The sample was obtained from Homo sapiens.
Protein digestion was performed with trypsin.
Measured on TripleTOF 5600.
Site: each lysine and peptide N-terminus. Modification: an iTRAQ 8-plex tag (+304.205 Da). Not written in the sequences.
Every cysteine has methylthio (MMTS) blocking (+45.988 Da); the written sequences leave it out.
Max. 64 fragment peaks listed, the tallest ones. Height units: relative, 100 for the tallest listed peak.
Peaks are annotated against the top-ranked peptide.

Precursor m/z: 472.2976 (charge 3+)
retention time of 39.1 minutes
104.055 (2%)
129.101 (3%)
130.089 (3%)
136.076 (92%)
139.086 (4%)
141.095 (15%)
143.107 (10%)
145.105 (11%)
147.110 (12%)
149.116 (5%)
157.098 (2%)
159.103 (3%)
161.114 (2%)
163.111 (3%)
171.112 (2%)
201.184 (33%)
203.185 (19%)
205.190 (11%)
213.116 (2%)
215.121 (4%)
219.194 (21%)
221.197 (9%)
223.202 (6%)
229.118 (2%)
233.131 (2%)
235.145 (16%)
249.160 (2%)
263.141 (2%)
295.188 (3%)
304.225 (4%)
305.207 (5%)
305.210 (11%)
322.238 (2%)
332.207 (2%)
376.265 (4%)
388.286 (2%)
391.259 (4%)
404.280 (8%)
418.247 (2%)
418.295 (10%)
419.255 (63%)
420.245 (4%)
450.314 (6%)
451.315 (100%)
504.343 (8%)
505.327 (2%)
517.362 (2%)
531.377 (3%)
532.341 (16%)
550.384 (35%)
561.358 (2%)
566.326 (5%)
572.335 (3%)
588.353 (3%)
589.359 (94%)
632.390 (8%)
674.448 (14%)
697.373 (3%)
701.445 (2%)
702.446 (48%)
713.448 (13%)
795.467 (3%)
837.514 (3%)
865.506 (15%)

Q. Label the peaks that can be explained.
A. y_1 +K at 451.32, y_2 +V at 550.38, y_3 +Y at 713.45, y_5 3+ +GL at 295.19, b_1 +N at 419.26, b_2 +L at 532.34, b_3 +G at 589.36, b_4 +L at 702.45, b_5 +Y at 865.51, b_3-NH3 at 572.34, a_1 at 391.26, a_2 at 504.34, a_3 at 561.36, a_4 at 674.45, a_5 at 837.51, int(LG) at 171.11, int(YV-CO) at 235.15, int(YV) at 263.14, imm Y at 136.08, tag ion at 305.21

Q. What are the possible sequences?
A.
1) NLGLYVK 99%